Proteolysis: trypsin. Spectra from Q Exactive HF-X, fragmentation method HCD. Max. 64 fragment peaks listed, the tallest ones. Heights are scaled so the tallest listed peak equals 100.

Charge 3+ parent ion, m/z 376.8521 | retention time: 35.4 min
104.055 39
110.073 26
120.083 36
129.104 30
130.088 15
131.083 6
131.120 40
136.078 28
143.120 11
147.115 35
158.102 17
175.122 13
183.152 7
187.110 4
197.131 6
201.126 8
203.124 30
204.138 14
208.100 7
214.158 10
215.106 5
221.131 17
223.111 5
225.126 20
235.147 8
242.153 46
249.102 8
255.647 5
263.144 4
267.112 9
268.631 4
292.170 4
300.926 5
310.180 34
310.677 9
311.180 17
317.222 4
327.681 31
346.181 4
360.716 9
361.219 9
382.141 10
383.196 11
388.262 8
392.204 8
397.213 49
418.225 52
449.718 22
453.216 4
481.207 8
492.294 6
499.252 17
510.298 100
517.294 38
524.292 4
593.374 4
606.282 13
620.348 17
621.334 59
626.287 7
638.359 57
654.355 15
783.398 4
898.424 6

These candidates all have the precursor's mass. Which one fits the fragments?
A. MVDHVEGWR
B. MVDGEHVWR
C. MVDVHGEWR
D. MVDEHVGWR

D (MVDEHVGWR).

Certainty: very high
Marked peaks:
Imm-M: 104.055
Imm-H: 110.073
y1: 175.122
a2: 203.124
y5²⁺: 327.681
internal-DEH: 382.141
y6-H2O²⁺: 383.196
y6²⁺: 392.204
y3: 418.225
y7²⁺: 449.718
internal-VDEH: 481.207
y8²⁺: 499.252
y4: 517.294
y5: 654.355
y6: 783.398
y7: 898.424